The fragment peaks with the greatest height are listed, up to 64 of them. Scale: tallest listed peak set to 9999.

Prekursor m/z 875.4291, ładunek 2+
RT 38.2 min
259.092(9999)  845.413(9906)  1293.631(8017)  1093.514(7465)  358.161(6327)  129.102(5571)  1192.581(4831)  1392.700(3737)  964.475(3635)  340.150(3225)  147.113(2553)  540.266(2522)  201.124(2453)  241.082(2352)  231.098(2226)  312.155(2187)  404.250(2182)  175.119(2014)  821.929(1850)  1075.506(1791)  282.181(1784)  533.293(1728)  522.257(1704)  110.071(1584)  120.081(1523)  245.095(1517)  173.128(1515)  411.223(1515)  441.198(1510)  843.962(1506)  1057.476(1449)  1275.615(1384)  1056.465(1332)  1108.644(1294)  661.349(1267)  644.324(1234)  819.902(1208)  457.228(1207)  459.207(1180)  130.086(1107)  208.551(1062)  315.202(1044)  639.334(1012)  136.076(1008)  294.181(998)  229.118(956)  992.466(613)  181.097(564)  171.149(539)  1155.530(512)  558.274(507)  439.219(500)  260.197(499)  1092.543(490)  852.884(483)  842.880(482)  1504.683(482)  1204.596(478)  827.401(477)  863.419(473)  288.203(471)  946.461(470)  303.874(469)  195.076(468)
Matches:
  EEVVTVETW[Oxidation]QEGSLK: 0.90
Modifications: oxidation on W9; Precursor mass error: -1.8 ppm; Matched intensity: 72%; Backbone bonds with an ion: 12 of 14; Precursor neutral mass: 1748.844 Da; Order not fixed by the main ion series: G12-S13
Annotated peaks: b(2) 259.092 | y(7)-H2O 845.413 | y(11) 1293.631 | y(9) 1093.514 | b(3) 358.161 | y(1)-H2O 129.102 | y(10) 1192.581 | y(12) 1392.700 | y(8) 964.475 | b(3)-H2O 340.150 | y(1) 147.113 | b(5)-H2O 540.266 | int VT 201.124 | b(2)-H2O 241.082 | a(2) 231.098 | y(4) 404.250 | y(9)-H2O 1075.506 | y(5) 533.293 | int VT-CO 173.128 | y(11)-H2O 1275.615 | y(6) 661.349 | y(6)-NH3 644.324 | b(4) 457.228 | y(1)-NH3 130.086 | b(6)-H2O 639.334 | int EV 229.118 | b(5) 558.274 | b(4)-H2O 439.219 | y(2) 260.197 | y(7) 863.419 | y(8)-H2O 946.461

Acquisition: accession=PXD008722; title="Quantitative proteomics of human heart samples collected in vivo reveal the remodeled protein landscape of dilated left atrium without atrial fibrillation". The sample originates from Homo sapiens. Sample details: material: right atrium biopsy; clinical group: mitral valve regurgitation; fraction: 7. The digesting enzyme was trypsin. Acquisition: HCD on Q Exactive.